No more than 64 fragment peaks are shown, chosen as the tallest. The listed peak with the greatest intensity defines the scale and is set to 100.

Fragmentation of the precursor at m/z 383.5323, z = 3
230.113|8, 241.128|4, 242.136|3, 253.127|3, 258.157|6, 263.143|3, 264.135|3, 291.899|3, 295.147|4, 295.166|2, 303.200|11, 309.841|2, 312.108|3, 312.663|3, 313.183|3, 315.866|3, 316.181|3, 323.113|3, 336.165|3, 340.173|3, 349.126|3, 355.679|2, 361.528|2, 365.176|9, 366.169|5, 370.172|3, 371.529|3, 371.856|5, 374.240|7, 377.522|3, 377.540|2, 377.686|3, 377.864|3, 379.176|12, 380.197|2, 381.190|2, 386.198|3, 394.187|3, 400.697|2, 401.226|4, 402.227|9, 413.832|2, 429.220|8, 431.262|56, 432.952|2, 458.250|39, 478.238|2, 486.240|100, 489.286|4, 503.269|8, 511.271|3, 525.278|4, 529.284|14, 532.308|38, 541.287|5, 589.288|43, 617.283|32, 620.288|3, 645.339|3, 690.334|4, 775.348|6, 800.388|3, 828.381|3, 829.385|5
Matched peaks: 303.200 is y3 +VGK, 374.240 is y4 +A, 431.262 is y5 +G, 532.308 is y6 +T, 258.157 is b2 +TR, 429.220 is b5 +GGG, 486.240 is b6 +G, 617.283 is b7 +M, 775.348 is b9 +TG, 645.339 is y7-H2O, 380.197 is y9-H2O 2+, 241.128 is b2-NH3, 379.176 is b9-H2O 2+, 828.381 is b10-H2O, 401.226 is a5, 458.250 is a6, 589.288 is a7, 377.864 is precursor-NH3 3+, 230.113 is internal TGA
Proposed peptides: {"TRGGGGMTGAVGK": "99%"}
Molecular formula: C45H81N17O16S
Error: -1.5 ppm
Cleavages seen: 7 of 12
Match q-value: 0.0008
Source protein: Dehydrin DHN3 (DHN, A0A1S2Z0P8)
Protein positions: 91-103
Taxon: Cicer arietinum
Termini: one end was not made by the enzyme
Order not fixed by the main ion series: T1-R2, V11-K13

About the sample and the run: The study examines how germination, homogenisation of sprouts and co-incubation of homogenates from different species enhance proteolysis of seed proteins. Peptides released from chickpea, lentil, mung bean and broccoli were profiled in soaked seeds, sprouted seeds, and homogenised sprouts incubated alone or mixed with other species. Instrument = timsTOF Pro.